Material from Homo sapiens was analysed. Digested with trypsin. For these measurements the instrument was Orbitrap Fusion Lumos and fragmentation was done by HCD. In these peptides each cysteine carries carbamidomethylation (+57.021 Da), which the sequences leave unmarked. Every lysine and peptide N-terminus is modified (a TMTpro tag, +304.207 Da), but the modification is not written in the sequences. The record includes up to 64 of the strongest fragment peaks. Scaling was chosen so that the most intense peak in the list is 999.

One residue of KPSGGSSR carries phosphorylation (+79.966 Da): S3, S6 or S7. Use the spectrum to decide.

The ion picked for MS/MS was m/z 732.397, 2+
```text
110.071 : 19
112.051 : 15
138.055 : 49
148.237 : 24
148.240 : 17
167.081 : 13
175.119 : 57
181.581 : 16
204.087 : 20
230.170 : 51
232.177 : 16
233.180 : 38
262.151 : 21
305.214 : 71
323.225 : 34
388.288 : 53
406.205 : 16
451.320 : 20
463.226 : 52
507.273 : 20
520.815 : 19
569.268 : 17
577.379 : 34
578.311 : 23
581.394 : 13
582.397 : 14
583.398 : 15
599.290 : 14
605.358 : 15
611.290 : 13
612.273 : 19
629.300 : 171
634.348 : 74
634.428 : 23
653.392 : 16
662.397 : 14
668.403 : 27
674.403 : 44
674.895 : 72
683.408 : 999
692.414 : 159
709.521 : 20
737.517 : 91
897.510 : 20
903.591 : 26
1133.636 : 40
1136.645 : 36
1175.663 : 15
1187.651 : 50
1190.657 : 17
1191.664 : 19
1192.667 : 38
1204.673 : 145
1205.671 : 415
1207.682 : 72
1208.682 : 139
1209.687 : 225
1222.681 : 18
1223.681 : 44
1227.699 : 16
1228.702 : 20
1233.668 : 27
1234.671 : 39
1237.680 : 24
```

Supporting ion data: y4 at 406.205 and y5 at 463.226. Fit: S3, not S6. The ions y2 at 262.151, y4 at 406.205 and y5 at 463.226 fit S3 and not S7. The modification is on S3: KPS[Phospho]GGSSR.

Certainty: confident, 98%
Assigned peaks: y1 = 175.119; y2 = 262.151; cleaved tag = 305.214; y4 = 406.205; y5 = 463.226; y7-H3PO4 = 629.300; precursor-H3PO4^2 = 683.408; a1 = 709.521; b1 = 737.517; b3-H3PO4 = 903.591